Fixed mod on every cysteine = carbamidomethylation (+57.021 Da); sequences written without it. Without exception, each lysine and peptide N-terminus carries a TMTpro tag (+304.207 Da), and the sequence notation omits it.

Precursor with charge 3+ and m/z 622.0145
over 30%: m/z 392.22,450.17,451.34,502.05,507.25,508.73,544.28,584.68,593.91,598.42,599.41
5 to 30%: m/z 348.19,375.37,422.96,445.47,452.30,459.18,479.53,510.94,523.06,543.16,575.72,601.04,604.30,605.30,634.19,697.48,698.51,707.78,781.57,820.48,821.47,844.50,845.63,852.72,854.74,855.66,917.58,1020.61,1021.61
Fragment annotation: 375.37 b4++ | 422.96 y4++ | 445.47 b6-H2O++ | 451.34 y1 | 452.30 y1 M+1 | 479.53 y5++ | 502.05 b7-H2O++ | 510.94 b7++ | 523.06 y6++ | 584.68 b8++ | 598.42 y2 | 599.41 y2 M+1 | 634.19 b9++ | 697.48 y3 | 707.78 b10++ | 820.48 b5 | 844.50 y4 | 1020.61 b7
Top hit: CGNIASIM[Oxidation]VFK - 90%
Modifications: oxidation on M8 | Formula: C70[13C]14H140N16[15N]4O22S2 | Theoretical neutral mass: 1863.0244 Da | Precursor mass error: -1.4 ppm | Intensity explained: 42% | Backbone bonds with an ion: 7 of 10 | From protein: Serine/threonine-protein phosphatase 6 catalytic subunit (PPP6C, O00743) | Position in protein: 265-275 | Observed mass: 1863.022 Da | Residues the ladder does not order: C1-I4

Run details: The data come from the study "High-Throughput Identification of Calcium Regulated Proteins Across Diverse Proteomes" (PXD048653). This sample is of Homo sapiens origin. Sample conditions: strain: HEK293T; material: cell lysate, soluble fraction after heating; treatment: thermal gradient 42-62 °C (PISA); fraction: 3. Proteins were digested with trypsin. Fragmentation was carried out by CID, with Orbitrap Eclipse as the instrument. Fragment masses are of low resolution, good to about 0.5 m/z.